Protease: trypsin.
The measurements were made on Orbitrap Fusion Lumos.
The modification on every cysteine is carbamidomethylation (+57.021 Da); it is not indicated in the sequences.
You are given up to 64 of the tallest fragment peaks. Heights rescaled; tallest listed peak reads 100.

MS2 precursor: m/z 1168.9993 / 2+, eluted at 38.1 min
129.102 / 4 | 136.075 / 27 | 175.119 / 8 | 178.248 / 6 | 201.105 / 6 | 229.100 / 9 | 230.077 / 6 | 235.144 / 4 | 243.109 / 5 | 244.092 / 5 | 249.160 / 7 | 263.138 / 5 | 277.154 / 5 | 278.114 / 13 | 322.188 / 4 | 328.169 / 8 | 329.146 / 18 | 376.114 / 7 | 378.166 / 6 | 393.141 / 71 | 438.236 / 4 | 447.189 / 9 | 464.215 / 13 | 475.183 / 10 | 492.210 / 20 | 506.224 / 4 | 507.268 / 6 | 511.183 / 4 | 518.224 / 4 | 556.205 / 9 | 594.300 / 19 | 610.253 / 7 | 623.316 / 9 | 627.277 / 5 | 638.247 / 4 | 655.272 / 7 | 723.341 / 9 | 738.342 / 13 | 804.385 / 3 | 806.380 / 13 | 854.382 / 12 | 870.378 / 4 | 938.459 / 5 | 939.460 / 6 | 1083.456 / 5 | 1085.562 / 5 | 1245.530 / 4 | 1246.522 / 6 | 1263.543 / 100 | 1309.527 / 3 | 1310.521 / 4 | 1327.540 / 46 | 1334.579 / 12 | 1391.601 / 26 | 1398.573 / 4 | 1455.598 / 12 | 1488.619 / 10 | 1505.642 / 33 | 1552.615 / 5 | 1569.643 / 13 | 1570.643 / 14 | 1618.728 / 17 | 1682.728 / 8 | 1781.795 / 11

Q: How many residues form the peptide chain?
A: Peptide length = 20 residues.

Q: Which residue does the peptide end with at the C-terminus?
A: Arginine, symbol R.

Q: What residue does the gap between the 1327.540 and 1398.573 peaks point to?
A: The peaks are 71.033 apart, matching alanine (A) with residue mass 71.037.

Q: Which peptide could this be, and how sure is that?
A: YNDVYINGAPM[+15.9949]NDMESGQFR (confidence 95%)

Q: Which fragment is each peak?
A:
mz,ion
136.075,Imm-Y
175.119,y1
230.077,int ND
235.144,int VY-CO
243.109,int NGA
249.160,int YI-CO
263.138,int VY
277.154,int YI
278.114,b2
322.188,y2
329.146,int NDV
376.114,b3-NH3
378.166,int DVY
393.141,b3
464.215,a4
475.183,b4-NH3
492.210,b4
507.268,y4
594.300,y5
627.277,a5
638.247,b5-NH3
655.272,b5
723.341,y6
854.382,y7
1083.456,y9
1263.543,y11-CH4SO
1309.527,y11-H2O
1310.521,y11-NH3
1327.540,y11
1334.579,y12-CH4SO
1391.601,y13-CH4SO
1398.573,y12
1455.598,y13
1505.642,y14-CH4SO
1552.615,y14-NH3
1569.643,y14
1570.643,y14 isotope
1618.728,y15-CH4SO
1682.728,y15
1781.795,y16-CH4SO